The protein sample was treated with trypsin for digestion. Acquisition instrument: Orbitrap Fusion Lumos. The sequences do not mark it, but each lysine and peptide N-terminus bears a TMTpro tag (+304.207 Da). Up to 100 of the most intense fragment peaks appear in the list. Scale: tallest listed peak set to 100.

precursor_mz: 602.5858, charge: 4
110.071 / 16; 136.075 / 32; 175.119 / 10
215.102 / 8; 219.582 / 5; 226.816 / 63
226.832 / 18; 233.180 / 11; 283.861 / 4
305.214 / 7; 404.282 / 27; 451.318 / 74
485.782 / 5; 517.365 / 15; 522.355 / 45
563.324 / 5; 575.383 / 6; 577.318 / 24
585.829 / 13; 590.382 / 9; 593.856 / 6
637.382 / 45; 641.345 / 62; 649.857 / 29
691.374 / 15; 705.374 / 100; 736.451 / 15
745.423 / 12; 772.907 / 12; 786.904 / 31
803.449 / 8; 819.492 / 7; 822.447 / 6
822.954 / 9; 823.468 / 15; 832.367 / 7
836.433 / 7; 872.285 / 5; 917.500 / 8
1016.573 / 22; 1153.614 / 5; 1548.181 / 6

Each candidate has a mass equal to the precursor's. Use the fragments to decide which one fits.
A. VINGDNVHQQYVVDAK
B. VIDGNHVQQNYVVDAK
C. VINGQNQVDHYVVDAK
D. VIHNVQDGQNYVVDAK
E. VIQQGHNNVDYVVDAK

Best fit: A
The b and y ions that match come to 15 for A, 10 for B, 9 for C, 9 for D and 9 for E.

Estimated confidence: very strong, 99%
Peak labels:
mz,ion
451.318,y1
522.355,y2
637.382,y3
736.451,y4
404.282,b1
517.365,b2
803.449,b5
917.500,b6
1016.573,b7
1153.614,b8
577.318,b8^2+
641.345,b9^2+
705.374,b10^2+
786.904,b11^2+
836.433,b12^2+
215.102,internal-VD
110.071,imm H
136.075,imm Y
305.214,cleaved tag